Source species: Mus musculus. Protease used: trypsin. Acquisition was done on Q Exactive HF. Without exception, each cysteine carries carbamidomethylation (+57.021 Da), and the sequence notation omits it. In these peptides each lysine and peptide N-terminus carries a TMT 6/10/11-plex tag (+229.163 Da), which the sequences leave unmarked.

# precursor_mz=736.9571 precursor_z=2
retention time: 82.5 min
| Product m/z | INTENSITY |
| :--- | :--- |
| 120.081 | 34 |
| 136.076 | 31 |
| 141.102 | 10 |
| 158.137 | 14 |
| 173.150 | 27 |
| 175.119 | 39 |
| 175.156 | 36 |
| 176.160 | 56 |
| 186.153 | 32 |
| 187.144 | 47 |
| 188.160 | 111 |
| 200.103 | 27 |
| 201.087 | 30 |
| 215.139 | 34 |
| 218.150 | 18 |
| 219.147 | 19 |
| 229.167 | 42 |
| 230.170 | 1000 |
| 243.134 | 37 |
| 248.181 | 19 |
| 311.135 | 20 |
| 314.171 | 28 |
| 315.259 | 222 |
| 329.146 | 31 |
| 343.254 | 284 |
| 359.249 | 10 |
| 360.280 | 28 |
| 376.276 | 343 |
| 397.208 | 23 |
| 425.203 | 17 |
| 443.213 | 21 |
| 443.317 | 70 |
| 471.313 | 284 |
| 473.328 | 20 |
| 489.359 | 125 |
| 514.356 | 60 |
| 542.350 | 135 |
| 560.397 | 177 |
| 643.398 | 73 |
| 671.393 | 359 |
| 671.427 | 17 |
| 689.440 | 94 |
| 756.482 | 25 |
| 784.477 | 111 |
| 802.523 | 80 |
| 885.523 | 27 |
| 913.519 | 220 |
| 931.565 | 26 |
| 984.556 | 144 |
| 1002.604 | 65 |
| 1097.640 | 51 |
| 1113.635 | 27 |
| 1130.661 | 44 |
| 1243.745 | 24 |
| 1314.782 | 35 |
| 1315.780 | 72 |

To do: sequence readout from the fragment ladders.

With a charge of 2+, the precursor at m/z 736.9571 amounts to 1471.900 Da as a neutral molecule.

Reading the y ions from the C-terminus, with water plus a proton (19.018) as the start:
y1 376.276: +357.258 = K(+229.16)
y2 489.359: +113.083 = L/I
y3 560.397: +71.038 = A
y4 689.440: +129.043 = E
y5 802.523: +113.083 = L/I
y6 931.565: +129.042 = E
y7 1002.604: +71.039 = A
y8 1130.661: +128.057 = Q
Taking the last y ion from MH+ leaves 342.25 = L/I with the terminal +229.16

We read the b series from the N-terminus, starting from a proton (1.007):
b1 343.254: +342.247 = L/I with the terminal +229.16
b2 471.313: +128.059 = Q
b3 542.350: +71.037 = A
b4 671.393: +129.043 = E
b5 784.477: +113.084 = L/I
b6 913.519: +129.042 = E
b7 984.556: +71.037 = A
b8 1097.640: +113.084 = L/I
Step from the final b ion to the whole peptide (MH+ - H2O): 357.26 = K(+229.16)

Matched peptide: LQAEIEALK. Calculated mass: 1471.902 Da. Note that the steps do not separate L from I.

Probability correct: 99%
Peak assignments: 200.103 -> internal QA; 201.087 -> internal AE; 215.139 -> internal EI-28; 230.170 -> cleaved tag; 243.134 -> internal EI; 311.135 -> internal QAE-18; 314.171 -> internal AEI; 315.259 -> a1; 329.146 -> internal QAE; 343.254 -> b1; 359.249 -> y1-17; 376.276 -> y1; 443.213 -> internal AEIE; 443.317 -> a2; 471.313 -> b2; 489.359 -> y2; 514.356 -> a3; 542.350 -> b3; 560.397 -> y3; 643.398 -> a4; 671.393 -> b4; 671.427 -> y4-18; 689.440 -> y4; 756.482 -> a5; 784.477 -> b5; 802.523 -> y5; 885.523 -> a6; 913.519 -> b6; 931.565 -> y6; 984.556 -> b7; 1002.604 -> y7; 1097.640 -> b8; 1113.635 -> y8-17; 1130.661 -> y8